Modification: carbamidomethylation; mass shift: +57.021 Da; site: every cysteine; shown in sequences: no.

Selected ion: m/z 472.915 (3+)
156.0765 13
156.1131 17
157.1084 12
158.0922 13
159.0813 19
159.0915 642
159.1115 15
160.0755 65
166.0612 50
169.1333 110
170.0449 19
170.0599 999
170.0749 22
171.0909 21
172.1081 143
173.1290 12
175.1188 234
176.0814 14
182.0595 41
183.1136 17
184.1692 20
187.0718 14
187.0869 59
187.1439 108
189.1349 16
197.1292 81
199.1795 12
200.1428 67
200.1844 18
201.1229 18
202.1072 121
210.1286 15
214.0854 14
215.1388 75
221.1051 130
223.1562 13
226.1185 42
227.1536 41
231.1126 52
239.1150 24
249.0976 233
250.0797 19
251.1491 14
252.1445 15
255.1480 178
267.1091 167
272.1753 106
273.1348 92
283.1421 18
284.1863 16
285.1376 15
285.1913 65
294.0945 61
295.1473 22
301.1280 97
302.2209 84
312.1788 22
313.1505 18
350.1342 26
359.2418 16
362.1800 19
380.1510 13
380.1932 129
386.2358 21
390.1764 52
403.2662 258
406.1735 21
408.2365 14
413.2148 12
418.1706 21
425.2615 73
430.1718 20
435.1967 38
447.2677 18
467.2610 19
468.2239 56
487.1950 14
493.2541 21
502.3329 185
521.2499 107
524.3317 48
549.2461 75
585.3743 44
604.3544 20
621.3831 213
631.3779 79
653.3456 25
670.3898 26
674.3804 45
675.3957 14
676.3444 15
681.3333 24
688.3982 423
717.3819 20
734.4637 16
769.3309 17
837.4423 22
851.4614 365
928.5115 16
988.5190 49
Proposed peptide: WIEHYGEVTLR[Methyl]
Estimated confidence: 0.75
Peak assignments: imm(W) at 159.0915 | y6 at 688.3982 | y7 at 851.4614 | y3 at 403.2662 | y4 at 502.3329 | y1-NH3 at 172.1081 | IEH internal at 380.1932 | a2 at 272.1753 | y2 at 302.2209 | y5 at 631.3779 | y2-NH3 at 285.1913 | y8 at 988.5190 | YGE internal at 350.1342 | y6-H2O at 670.3898 | y3-NH3 at 386.2358 | EHY internal at 430.1718 | IEH-H2O internal at 362.1800 | y1 at 189.1349 | EHYG internal at 487.1950

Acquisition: Sample source (organism): Mus musculus. The proteins had been digested by trypsin. These are HCD spectra acquired on Q Exactive.